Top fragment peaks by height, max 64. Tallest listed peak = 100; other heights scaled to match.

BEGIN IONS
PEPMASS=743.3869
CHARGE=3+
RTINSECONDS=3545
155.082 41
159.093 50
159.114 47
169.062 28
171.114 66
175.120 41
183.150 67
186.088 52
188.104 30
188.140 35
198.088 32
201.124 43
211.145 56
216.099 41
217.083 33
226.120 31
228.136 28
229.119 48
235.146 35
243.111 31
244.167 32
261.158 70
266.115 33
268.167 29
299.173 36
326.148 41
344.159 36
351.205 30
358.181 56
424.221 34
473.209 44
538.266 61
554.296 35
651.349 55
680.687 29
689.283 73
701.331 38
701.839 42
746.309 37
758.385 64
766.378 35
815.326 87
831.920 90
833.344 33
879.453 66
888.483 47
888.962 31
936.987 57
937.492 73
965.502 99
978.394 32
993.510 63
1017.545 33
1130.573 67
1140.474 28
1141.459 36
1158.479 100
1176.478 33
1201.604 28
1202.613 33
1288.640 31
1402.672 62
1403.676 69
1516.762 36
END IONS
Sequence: LGQGPLFINSAHNLDINYNK 99%
PTMs: none
Chemical formula: C100H154N28O30
Mass error: +0.1 ppm
Fragment matches: 965.502 = y17++, 831.920 = y14++, 937.492 = y16++ iso1, 261.158 = y2, 1403.676 = y12 iso1, 1130.573 = y9, 171.114 = b2, 879.453 = y7, 758.385 = y13++, 993.510 = y8, 1402.672 = y12, 538.266 = y4, 936.987 = y16++, 651.349 = y5, 701.839 = y12++, 299.173 = b3, 766.378 = y6, 424.221 = y3, 1202.613 = y10 iso1, 243.111 = int GQG, 1288.640 = y11, 268.167 = int GPL, 1201.604 = y10

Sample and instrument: Peptides were generated by digestion with trypsin. How were the spectra acquired? On Orbitrap Fusion, using HCD.